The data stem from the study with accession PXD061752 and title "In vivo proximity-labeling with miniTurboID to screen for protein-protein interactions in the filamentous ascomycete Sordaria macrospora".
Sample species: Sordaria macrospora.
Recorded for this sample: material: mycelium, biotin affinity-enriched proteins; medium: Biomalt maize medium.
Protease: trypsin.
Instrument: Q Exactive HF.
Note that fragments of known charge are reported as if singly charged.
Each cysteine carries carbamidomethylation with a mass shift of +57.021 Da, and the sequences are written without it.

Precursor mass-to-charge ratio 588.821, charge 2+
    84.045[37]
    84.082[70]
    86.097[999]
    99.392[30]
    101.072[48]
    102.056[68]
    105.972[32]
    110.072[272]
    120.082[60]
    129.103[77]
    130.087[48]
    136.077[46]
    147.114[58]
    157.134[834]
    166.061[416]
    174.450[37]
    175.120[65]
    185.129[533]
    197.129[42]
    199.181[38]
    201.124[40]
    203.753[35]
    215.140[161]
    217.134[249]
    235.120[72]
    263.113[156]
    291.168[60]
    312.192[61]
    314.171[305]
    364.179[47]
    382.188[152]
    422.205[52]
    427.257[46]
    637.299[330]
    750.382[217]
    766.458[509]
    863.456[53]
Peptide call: AIEILGGTMGSK 99%
PTMs: none | Calculated monoisotopic mass: 1175.6220 Da | Share of listed intensity explained: 60% | Cleavages seen: 7 of 11 | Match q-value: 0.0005 | Source protein: fumarate hydratase (SMACR_05224, A0A8S8ZTA8) | Residues: 178-189
Fragment matches: 147.114 y1 | 291.168 y3 | 422.205 y4 | 637.299 y7 | 750.382 y8 | 863.456 y9 | 185.129 b2 | 314.171 b3 | 427.257 b4 | 129.103 y1-H2O | 130.087 y1-NH3 | 157.134 a2 | 84.045 imm E-H2O | 84.082 imm K-NH3 | 86.097 imm L/I | 102.056 imm E